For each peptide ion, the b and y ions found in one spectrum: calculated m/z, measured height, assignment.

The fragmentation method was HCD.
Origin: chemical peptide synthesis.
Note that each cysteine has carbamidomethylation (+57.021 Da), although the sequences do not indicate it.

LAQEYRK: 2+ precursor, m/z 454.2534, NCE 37
147.1128[19] y(1)
185.1284[38] b(2)
397.7114[21] y(6)++
466.2773[69] y(3)
595.3198[73] y(4)
723.3784[100] y(5)
794.4155[97] y(6)

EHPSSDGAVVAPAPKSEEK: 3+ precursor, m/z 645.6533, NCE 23
267.1088[36] b(2)
276.1554[4] y(2)
440.6934[6] b(9)++
443.2375[10] y(8)++
478.7560[6] y(9)++
490.2276[12] b(10)++
525.7462[6] b(11)++
528.2902[3] y(10)++
641.8537[1] y(13)++
717.3777[2] y(6)
742.8832[1] y(15)++
781.3111[5] b(8)
786.3992[3] y(16)++
830.4023[5] b(17)++
834.9256[100] y(17)++
880.3795[10] b(9)
885.4677[25] y(8)
956.5048[5] y(9)
979.4479[3] b(10)
1050.4851[3] b(11)
1055.5731[3] y(10)

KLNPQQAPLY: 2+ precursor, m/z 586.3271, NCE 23
182.0812[40] y(1)
242.1863[3] b(2)
295.1652[5] y(2)
355.2032[5] b(6)++
356.2292[27] b(3)
390.7218[26] b(7)++
392.2180[70] y(3)
439.2481[34] b(8)++
463.2551[16] y(4)
495.7902[13] b(9)++
581.3406[6] b(5)
591.3137[3] y(5)
709.3992[21] b(6)
780.4363[100] b(7)
816.4250[28] y(7)
990.5731[42] b(9)

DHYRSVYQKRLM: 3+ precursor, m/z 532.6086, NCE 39
150.0583[7] y(1)
253.0931[71] b(2)
263.1424[4] y(2)
286.6324[13] b(4)++
330.1484[23] b(5)++
379.6826[13] b(6)++
416.1565[5] b(3)
419.2435[14] y(3)
419.7338[8] y(6)++
461.2143[4] b(7)++
512.7841[2] y(8)++
547.3384[40] y(4)
572.2576[4] b(4)
590.8346[15] y(9)++
659.2896[9] b(5)
667.3416[3] b(10)++
672.3663[100] y(10)++
675.3970[45] y(5)
723.8837[2] b(11)++
740.8957[3] y(11)++
758.3580[14] b(6)
838.4604[26] y(6)
921.4213[6] b(7)
937.5288[3] y(7)
1024.5608[6] y(8)
1049.4799[1] b(8)

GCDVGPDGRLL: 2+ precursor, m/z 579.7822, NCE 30
218.0594[22] b(2)
245.1860[1] y(2)
333.0863[66] b(3)
335.6978[4] y(6)++
364.2085[3] y(7)++
413.7427[1] y(8)++
432.1548[8] b(4)
458.3085[17] y(4)
489.1762[6] b(5)
573.3355[3] y(5)
670.3882[38] y(6)
727.4097[100] y(7)
826.4781[19] y(8)
914.3785[2] b(9)
941.5051[23] y(9)

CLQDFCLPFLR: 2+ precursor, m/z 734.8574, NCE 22
175.1190[19] y(1)
274.1220[50] b(2)
288.2030[11] y(2)
402.1806[33] b(3)
435.2714[5] y(3)
517.2075[27] b(4)
532.3242[100] y(4)
598.3000[27] y(9)++
645.4083[28] y(5)
654.8421[3] y(10)++
664.2759[22] b(5)
805.4389[49] y(6)
824.3066[7] b(6)
937.3906[32] b(7)
952.5073[30] y(7)
1067.5343[59] y(8)
1195.5929[62] y(9)
1294.5958[6] b(10)

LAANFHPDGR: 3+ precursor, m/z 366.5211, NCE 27
175.1190[2] y(1)
185.1284[15] b(2)
222.6137[3] y(4)++
232.1404[54] y(2)
291.1432[22] y(5)++
347.1674[5] y(3)
364.6774[10] y(6)++
376.1979[5] b(7)++
421.6988[17] y(7)++
444.2201[100] y(4)
457.2174[38] y(8)++
492.7359[42] y(9)++
581.2791[29] y(5)
728.3475[11] y(6)
842.3904[5] y(7)

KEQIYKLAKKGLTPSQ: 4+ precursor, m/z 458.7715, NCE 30
147.0764[100] y(1)
234.1084[15] y(2)
258.1448[7] b(2)
331.1612[7] y(3)
386.2034[7] b(3)
410.9238[3] b(10)+++
429.7558[3] y(8)++
432.2089[3] y(4)
452.2686[14] b(7)++
465.2744[3] y(9)++
467.6256[3] b(12)+++
487.7871[5] b(8)++
499.2875[20] b(4)
501.3082[66] b(13)+++
533.6591[26] b(14)+++
551.8346[7] b(9)++
562.6698[66] b(15)+++
662.3508[19] b(5)
700.9348[7] b(12)++
751.4587[34] b(13)++
790.4457[11] b(6)
974.5670[3] b(8)

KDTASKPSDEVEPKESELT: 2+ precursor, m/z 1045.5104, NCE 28
244.1292[11] b(2)
345.1768[7] b(3)
416.2140[11] b(4)
503.2460[16] b(5)
578.2668[2] y(5)
631.3409[87] b(6)
644.3068[3] b(12)++
706.3618[3] y(6)
756.8807[7] b(14)++
803.4146[66] y(7)
821.4020[32] b(15)++
864.9180[16] b(16)++
923.9495[27] y(17)++
929.4393[51] b(17)++
930.4527[19] b(9)
932.4571[10] y(8)
981.4630[9] y(18)++
985.9813[100] b(18)++
1031.5255[5] y(9)
1059.4952[7] b(10)
1158.5637[15] b(11)
1160.5681[9] y(10)
1287.6063[49] b(12)
1459.6798[21] y(13)

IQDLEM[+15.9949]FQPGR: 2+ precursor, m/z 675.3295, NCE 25
175.1190[3] y(1)
232.1404[3] y(2)
242.1499[46] b(2)
329.1932[100] y(3)
357.1768[30] b(3)
440.7027[1] y(7)++
457.2518[15] y(4)
470.2609[7] b(4)
554.7582[1] y(9)++
599.3035[6] b(5)
604.3202[15] y(5)
618.7875[20] y(10)++
746.3389[4] b(6)
751.3556[20] y(6)
880.3982[32] y(7)
893.4073[6] b(7)
993.4822[17] y(8)
1021.4659[18] b(8)
1108.5092[83] y(9)
1236.5677[4] y(10)

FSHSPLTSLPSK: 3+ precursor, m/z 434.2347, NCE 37
147.1128[17] y(1)
166.1024[2] y(3)++
230.1030[1] b(4)++
234.1448[36] y(2)
235.1077[3] b(2)
278.6294[4] b(5)++
331.1976[100] y(3)
372.1666[10] b(3)
444.2816[9] y(4)
459.1987[18] b(4)
531.3137[9] y(5)
556.2514[4] b(5)
632.3614[10] y(6)
669.3355[3] b(6)